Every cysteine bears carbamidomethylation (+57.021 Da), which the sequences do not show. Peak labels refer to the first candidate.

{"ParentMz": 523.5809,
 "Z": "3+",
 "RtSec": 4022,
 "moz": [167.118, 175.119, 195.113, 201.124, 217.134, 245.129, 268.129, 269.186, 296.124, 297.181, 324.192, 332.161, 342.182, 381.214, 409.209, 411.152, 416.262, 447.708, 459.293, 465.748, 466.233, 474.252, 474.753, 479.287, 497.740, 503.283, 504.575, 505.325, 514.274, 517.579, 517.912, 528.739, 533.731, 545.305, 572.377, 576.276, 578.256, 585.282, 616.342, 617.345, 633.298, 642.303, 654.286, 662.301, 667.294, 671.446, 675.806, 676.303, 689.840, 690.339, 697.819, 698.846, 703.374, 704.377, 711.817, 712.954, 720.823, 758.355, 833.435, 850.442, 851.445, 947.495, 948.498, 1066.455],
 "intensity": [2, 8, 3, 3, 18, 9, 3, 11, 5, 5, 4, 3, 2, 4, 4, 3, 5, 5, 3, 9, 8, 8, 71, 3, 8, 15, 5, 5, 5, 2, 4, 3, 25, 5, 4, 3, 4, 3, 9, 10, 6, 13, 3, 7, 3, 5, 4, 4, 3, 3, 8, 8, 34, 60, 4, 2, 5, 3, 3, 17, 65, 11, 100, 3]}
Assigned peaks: {"y5": 503.283, "y10^2+": 528.739, "y11^2+ +I": 585.282, "y12^2+ +N": 642.303, "y13^2+ +I": 698.846, "y13^3+": 466.233, "y14^3+ +D": 504.575, "b10": 1066.455, "y2-NH3": 201.124, "y11-H2O^2+": 576.276, "y12-H2O^2+": 633.298, "y13-H2O^2+": 689.840, "y13-NH3^2+": 690.339, "b3-H2O": 268.129, "precursor-H2O^3+": 517.579, "precursor-NH3^3+": 517.912}
Best match: GDINILMVGDPSTAK, carrying a calcium ion in place of two protons (+37.947 Da) at an undetermined site [0.35]
Measured neutral mass: 1567.721 Da

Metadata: Species of origin: Saccharomyces cerevisiae. Sample conditions: run type: fraction series; material: purified MCM2-7 double hexamer-Sld3/Sld7 protein complex; treatment: BS3 crosslinking; dose: 5 mM BS3; extract: tryptic peptides, size exclusion enriched crosslinked peptides; fraction: SEC fraction 10. Proteins were cut into peptides with trypsin. Measured on Orbitrap Fusion Lumos.